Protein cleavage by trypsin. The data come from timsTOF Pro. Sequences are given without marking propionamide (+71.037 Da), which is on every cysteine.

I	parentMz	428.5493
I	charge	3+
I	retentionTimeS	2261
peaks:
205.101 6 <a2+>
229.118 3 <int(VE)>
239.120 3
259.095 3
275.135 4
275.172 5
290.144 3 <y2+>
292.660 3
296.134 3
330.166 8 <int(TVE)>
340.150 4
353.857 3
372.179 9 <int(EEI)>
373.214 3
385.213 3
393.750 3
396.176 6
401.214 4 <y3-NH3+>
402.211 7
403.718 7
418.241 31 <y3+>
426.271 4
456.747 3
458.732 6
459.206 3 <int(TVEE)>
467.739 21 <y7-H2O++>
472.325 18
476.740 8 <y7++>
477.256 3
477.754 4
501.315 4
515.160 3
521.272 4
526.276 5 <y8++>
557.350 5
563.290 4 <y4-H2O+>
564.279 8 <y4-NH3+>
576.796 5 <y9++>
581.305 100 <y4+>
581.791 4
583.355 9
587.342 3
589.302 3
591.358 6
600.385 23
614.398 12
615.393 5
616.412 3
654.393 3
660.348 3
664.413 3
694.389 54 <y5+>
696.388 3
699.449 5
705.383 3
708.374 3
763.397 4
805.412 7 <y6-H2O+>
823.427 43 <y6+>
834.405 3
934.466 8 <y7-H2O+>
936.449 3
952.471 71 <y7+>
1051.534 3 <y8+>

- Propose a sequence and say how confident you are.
  MTVEEIYKDR (0.99)

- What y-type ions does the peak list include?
  y2, y3, y4, y5, y6, y7, y8 and y9.

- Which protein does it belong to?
  Flotillin-1 (FLOT1, O75955), residues 115 to 124.